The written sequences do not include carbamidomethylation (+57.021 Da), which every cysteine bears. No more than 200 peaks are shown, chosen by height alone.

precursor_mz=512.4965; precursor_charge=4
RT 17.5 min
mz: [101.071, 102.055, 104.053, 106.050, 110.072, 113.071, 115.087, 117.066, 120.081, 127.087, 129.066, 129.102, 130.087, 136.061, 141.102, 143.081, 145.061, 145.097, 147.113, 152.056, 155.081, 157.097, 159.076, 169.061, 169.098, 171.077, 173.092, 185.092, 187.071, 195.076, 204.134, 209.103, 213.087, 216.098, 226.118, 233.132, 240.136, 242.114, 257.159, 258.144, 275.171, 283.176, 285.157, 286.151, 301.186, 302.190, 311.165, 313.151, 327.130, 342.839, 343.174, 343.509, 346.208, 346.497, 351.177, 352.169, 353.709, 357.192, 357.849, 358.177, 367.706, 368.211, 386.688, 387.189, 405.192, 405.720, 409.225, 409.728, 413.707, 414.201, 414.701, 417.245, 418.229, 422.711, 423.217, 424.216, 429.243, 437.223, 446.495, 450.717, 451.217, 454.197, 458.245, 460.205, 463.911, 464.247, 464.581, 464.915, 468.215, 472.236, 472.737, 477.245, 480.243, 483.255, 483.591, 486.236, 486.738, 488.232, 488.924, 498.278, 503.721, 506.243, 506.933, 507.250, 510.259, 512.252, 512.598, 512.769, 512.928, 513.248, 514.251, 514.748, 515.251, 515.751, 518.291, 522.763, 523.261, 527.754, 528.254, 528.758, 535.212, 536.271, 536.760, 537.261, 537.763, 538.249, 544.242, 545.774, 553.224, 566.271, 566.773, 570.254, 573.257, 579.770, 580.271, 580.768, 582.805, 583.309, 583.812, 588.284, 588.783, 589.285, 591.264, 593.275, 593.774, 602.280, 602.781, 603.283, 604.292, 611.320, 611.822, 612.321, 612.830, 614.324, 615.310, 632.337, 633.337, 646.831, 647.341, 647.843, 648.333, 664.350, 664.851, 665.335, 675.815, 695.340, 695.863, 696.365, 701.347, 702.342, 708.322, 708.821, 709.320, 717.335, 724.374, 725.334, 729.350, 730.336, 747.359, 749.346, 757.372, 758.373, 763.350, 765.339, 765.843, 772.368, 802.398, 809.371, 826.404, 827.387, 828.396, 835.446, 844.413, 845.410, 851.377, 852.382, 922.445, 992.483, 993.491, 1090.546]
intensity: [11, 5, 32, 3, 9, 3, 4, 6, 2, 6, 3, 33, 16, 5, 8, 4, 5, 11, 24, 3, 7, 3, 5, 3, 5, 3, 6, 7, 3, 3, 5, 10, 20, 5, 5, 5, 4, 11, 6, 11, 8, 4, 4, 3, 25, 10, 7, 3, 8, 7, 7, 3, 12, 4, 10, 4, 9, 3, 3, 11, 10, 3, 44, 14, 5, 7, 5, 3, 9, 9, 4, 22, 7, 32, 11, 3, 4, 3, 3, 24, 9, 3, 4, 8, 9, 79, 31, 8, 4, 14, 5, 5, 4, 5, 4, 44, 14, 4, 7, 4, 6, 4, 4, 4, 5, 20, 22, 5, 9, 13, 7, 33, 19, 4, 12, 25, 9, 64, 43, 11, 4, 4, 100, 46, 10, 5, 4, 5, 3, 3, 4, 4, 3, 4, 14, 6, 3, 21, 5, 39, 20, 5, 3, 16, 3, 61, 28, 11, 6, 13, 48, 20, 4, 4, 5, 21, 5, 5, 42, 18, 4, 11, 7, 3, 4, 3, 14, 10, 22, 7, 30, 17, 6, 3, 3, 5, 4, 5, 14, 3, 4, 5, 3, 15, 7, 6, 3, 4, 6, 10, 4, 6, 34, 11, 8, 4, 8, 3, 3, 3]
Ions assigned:
147.113  y1
275.171  y2
346.208  y3
417.245  y4
518.291  y5
632.337  y6
747.359  y7
844.413  y8
422.711  y8++
488.232  y9++
286.151  b2
772.368  b6
386.688  b6++
450.717  b7++
486.236  b8++
536.760  b9++
358.177  b9+++
602.280  b10++
708.322  b12++
765.339  b13++
544.242  b14+++
851.377  b15++
129.102  y1-H2O
130.087  y1-NH3
257.159  y2-H2O
258.144  y2-NH3
614.324  y6-H2O
615.310  y6-NH3
729.350  y7-H2O
730.336  y7-NH3
826.404  y8-H2O
827.387  y8-NH3
413.707  y8-H2O++
414.201  y8-NH3++
527.754  b9-H2O++
593.275  b10-H2O++
115.087  AA-CO internal
143.081  AA internal
145.097  AT-CO internal
155.081  AT-H2O internal
173.092  AT internal
185.092  PD-CO internal
213.087  PD internal
216.098  NT internal
327.130  PDN internal
570.254  PDNTAA internal
101.071  immonium Q
102.055  immonium E
104.053  immonium M
387.189  b6++ M+1
414.701  y8-NH3++ M+1
423.217  y8++ M+1
451.217  b7++ M+1
486.738  b8++ M+1
528.254  b9-H2O++ M+1
528.758  b9-H2O++ M+2
537.261  b9++ M+1
537.763  b9++ M+2
593.774  b10-H2O++ M+1
602.781  b10++ M+1
603.283  b10++ M+2
633.337  y6 M+1
708.821  b12++ M+1
709.320  b12++ M+2
765.843  b13++ M+1
828.396  y8-NH3 M+1
845.410  y8 M+1
Suggested sequence: RERNTDQATMPDNTAAQK
Conf.: 0.99
Alternative assignments: -
Mods: none
Elemental formula: C80H135N29O32S
Theoretical neutral mass: 2045.9549 Da
Share of listed intensity explained: 50%
Backbone bonds with an ion: 13 of 17
Precursor neutral mass: 2045.957 Da
Order not shown by the fragments: R1-E2, R3-D6

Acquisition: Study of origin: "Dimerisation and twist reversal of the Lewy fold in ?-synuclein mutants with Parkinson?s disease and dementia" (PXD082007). This one is from Homo sapiens. Recorded for this sample: material: brain; extract: sarkosyl-insoluble fraction; method: label-free LC-MS/MS, Q Exactive Plus. The protein sample was treated with trypsin for digestion. The fragments were produced by HCD.